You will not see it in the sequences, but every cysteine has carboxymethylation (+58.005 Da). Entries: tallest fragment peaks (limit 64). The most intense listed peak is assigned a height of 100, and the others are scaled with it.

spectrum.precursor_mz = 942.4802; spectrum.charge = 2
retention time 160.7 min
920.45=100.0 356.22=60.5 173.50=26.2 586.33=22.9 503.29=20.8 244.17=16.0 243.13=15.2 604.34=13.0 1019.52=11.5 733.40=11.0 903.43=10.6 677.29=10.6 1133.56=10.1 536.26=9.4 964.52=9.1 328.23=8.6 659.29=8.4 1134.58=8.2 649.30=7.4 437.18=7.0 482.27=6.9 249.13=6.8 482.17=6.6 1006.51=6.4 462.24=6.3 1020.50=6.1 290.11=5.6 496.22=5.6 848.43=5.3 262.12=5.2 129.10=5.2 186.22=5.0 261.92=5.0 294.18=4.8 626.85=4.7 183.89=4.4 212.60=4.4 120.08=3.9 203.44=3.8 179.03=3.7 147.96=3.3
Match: (fo)-TLLFTFNVPGSGNTYPK
Probability correct: 0.85
Mods: formylation on the N-terminus
Chemical formula: C88H130N20O26
Calculated monoisotopic mass: 1882.9465 Da
Precursor mass error: -0.4 ppm
Explained intensity: 68%
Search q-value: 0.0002
Taxon: Homo sapiens
Matched peaks:
920.45 → y9+
356.22 → b3+
586.33 → b5-H2O+
503.29 → b4+
244.17 → y2+
243.13 → b2+
604.34 → b5+
1019.52 → y10+
733.40 → b6-H2O+
903.43 → y9-NH3+
1133.56 → y11+
964.52 → b8+
328.23 → a3+
249.13 → internal FT
848.43 → b7-NH3+
262.12 → internal FN
129.10 → y1-H2O+
120.08 → immonium F

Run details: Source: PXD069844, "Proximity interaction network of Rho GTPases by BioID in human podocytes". This sample is of Homo sapiens origin. Experimental condition: material: immortalized podocytes, streptavidin pulldown; treatment: BioID bait Cdc42; genotype: wild type. The proteins had been digested by trypsin. Acquisition was done on Orbitrap Fusion.